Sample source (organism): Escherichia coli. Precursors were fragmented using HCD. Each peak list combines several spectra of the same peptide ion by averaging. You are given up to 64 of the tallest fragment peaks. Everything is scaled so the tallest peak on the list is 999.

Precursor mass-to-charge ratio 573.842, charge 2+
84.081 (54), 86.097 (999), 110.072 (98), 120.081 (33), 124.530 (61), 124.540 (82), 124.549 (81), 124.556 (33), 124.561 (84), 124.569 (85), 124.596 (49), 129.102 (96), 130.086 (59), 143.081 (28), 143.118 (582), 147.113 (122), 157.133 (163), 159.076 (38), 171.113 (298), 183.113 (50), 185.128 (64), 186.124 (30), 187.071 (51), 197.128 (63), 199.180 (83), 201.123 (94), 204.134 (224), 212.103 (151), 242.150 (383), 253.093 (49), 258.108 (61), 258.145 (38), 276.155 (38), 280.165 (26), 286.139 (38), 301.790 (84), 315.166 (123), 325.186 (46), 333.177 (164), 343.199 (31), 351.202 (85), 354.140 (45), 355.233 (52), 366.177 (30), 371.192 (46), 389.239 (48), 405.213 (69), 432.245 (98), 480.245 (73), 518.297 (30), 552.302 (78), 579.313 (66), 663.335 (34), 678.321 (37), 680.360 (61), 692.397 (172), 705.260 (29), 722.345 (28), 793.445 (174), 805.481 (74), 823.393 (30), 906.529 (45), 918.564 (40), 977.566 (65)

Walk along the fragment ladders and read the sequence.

Since the precursor at m/z 573.842 has charge 2+, its neutral mass is 1145.669 Da.

We read the y series from the C-terminus, starting from water plus a proton (19.018):
y1 147.113: +128.095 = K
y3 351.202: +204.089 = a gap that could be F + G
y4 480.245: +129.043 = E
y5 579.313: +99.068 = V
y6 692.397: +113.084 = L/I
y7 805.481: +113.084 = L/I
y8 918.564: +113.083 = L/I
From the end of the y ladder to the whole peptide (MH+): 228.11 = a gap that could be D + L/I, or E + V, or M + P

So far the sequence reads <228.11>LLLVE<204.089>K, with masses in place of the unread parts. Mass does not tell L from I, so L stands for either.

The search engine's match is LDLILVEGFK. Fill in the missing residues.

The gap of 228.11 is LD, calculated 228.111.
The gap of 204.089 is GF, calculated 204.090.
Whole peptide: calculated 1145.670 Da, measured 1145.669.

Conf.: 98%
Peak identities: immonium K-NH3 (84.081), immonium L/I (86.097), immonium F (120.081), y1-H2O (129.102), y1-NH3 (130.086), y1 (147.113), a2 (201.123), int. VEG (286.139), y3 (351.202), y4 (480.245), y5 (579.313), y6 (692.397), y7 (805.481), y8 (918.564)